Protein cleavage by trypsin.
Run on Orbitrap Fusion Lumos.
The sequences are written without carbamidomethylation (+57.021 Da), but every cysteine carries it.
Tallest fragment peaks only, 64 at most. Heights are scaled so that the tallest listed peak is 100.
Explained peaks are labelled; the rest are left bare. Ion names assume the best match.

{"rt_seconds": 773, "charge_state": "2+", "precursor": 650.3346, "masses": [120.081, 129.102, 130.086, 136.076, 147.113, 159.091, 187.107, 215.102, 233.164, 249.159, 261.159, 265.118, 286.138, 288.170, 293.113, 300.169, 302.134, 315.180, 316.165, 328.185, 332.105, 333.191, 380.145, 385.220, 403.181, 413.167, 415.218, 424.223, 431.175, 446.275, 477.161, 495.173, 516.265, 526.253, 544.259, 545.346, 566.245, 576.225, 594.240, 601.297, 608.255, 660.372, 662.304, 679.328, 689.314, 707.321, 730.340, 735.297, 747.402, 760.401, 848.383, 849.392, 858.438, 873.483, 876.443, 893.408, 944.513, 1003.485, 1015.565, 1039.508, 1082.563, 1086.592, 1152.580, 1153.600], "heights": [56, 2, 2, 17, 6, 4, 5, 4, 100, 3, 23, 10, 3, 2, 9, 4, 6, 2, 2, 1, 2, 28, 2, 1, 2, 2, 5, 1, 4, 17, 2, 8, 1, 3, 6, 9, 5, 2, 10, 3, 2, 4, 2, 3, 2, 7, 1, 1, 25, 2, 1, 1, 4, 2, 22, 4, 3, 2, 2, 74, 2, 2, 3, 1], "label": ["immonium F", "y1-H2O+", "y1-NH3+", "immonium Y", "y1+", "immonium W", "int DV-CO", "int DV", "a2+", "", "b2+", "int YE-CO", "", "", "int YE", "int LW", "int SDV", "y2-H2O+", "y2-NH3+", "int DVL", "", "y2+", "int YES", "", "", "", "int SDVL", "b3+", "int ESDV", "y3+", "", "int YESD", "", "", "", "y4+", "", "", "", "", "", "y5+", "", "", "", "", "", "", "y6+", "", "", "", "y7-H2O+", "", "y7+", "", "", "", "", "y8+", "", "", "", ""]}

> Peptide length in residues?
Its length is 10 residues.

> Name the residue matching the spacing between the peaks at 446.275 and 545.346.
The two peaks differ by 99.071; this matches valine (V), residue mass 99.068.

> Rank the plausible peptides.
FIYESDVLWK (confidence 99%)

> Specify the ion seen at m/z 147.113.
The peak at m/z 147.113 is assigned to y1+, which represents the last residue (K), charge 1+.

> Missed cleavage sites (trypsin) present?
Missed sites: 0.

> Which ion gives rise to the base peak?
The identity of the m/z 233.164 peak is a2+: the first 2 residues (FI), charge 1+, minus CO.